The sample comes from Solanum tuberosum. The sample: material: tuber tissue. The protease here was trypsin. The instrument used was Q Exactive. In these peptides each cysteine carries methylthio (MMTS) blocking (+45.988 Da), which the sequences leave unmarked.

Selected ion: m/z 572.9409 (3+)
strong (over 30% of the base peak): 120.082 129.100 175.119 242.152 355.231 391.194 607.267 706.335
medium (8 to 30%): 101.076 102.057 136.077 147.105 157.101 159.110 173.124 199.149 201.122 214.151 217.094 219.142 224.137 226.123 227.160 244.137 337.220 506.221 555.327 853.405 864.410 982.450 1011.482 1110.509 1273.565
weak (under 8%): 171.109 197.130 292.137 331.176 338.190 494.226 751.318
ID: LSDKYQEFVTDSER
Chance of being right: 99%
Not ruled out: n/a
PTMs: none | Theoretical neutral mass: 1715.8002 Da | Share of listed intensity explained: 55% | Cleavages seen: 10 of 13 | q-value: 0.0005 | Neutral mass: 1715.801 Da | Residues whose order the peaks leave open: L1-S2, D3-K4, S12-E13
Ion assignments: 175.119 (y1); 391.194 (y3); 506.221 (y4); 607.267 (y5); 706.335 (y6); 853.405 (y7); 982.450 (y8); 1110.509 (y9); 1273.565 (y10); 201.122 (b2); 864.410 (b7); 1011.482 (b8); 494.226 (internal-SDKY); 120.082 (imm(F)); 136.077 (imm(Y))